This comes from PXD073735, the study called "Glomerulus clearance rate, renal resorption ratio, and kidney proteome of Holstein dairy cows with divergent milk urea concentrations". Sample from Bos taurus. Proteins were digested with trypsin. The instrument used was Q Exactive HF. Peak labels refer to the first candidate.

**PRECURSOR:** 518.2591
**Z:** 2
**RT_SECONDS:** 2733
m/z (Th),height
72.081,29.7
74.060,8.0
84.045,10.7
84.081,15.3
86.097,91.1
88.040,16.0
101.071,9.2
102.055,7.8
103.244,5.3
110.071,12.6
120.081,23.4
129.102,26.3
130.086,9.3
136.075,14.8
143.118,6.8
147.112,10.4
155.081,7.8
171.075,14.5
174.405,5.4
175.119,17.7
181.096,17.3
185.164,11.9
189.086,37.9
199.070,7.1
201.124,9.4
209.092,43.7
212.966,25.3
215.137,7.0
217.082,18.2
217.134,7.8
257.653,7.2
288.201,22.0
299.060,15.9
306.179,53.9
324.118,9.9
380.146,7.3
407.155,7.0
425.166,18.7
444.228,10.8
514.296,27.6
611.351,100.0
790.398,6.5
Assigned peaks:
y1	175.119
y2	288.201
y4	514.296
y4++	257.653
y5	611.351
y5++	306.179
b2	209.092
b3	324.118
b4	425.166
b4-H2O	407.155
a1	84.045
a2	181.096
int(DT-CO)	189.086
int(DT-H2O)	199.070
int(DT)	217.082
imm T	74.060
imm L/I	86.097
imm D	88.040
imm Q	101.071
imm E	102.055
Call: (pyro)-QPDTPPELR
Confidence: 99%
Molecular formula: C45H70N12O16
Calculated monoisotopic mass: 1034.5033 Da
Mass error: +0.4 ppm
Matched intensity: 65%
Bond coverage: 6 of 8
Protein match: Maleylacetoacetate isomerase (GSTZ1, A0AAA9TXU3)
Protein positions: 326-334
Protein's organism: Bos taurus
Measured neutral mass: 1034.504 Da